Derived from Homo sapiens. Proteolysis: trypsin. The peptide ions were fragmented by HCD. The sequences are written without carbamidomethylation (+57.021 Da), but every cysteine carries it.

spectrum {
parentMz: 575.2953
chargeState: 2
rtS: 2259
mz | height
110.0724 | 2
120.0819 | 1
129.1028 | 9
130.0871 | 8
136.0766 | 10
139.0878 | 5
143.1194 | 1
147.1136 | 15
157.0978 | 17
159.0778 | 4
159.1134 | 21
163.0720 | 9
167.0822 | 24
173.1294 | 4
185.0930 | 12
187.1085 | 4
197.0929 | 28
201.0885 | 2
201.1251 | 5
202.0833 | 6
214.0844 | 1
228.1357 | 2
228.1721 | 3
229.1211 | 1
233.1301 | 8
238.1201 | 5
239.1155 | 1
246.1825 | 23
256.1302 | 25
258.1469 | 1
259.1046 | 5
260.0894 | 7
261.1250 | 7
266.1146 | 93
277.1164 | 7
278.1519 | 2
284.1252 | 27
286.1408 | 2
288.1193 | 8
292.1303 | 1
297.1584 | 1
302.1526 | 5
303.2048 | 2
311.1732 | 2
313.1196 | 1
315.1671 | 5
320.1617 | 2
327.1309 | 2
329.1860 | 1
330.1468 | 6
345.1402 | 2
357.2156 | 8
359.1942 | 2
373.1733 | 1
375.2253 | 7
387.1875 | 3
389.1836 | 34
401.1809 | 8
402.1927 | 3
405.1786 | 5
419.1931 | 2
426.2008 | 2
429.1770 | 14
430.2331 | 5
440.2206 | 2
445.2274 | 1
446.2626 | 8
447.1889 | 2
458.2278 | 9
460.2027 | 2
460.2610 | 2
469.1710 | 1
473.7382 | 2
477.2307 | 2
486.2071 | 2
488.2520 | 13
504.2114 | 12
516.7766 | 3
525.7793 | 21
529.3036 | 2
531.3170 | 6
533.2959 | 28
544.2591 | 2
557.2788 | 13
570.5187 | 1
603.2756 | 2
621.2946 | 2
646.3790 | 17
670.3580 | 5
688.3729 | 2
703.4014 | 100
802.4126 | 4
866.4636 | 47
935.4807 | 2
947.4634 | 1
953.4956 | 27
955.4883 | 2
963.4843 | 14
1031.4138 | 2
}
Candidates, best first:
* [+42.0106]-GPSYGLSAEVK: confident, 99%
Mods: acetylation on the N-terminus | Theoretical neutral mass: 1148.5714 Da | Mass error: +4.1 ppm | Intensity explained: 70% | Observed mass: 1148.576 Da | Order not fixed by the main ion series: none
Peaks accounted for: 129.1028 is y1-H2O; 130.0871 is y1-NH3; 136.0766 is imm. Y; 147.1136 is y1; 157.0978 is int(PS-CO); 159.0778 is int(SA); 167.0822 is int(PS-H2O); 173.1294 is int(LS-CO); 185.0930 is int(PS); 197.0929 is b2; 201.0885 is int(AE); 201.1251 is int(LS); 228.1721 is y2-H2O; 229.1211 is int(EV); 246.1825 is y2; 256.1302 is a3; 258.1469 is y5-H2O²⁺; 266.1146 is b3-H2O; 284.1252 is b3; 288.1193 is int(SAE); 329.1860 is int(GLSA); 357.2156 is y3-H2O; 375.2253 is y3; 387.1875 is int(SAEV); 405.1786 is int(PSYG); 419.1931 is a4; 429.1770 is b4-H2O; 446.2626 is y4; 447.1889 is b4; 504.2114 is b5; 516.7766 is y10-H2O²⁺; 525.7793 is y10²⁺; 533.2959 is y5; 646.3790 is y6; 703.4014 is y7; 866.4636 is y8; 935.4807 is y9-H2O; 953.4956 is y9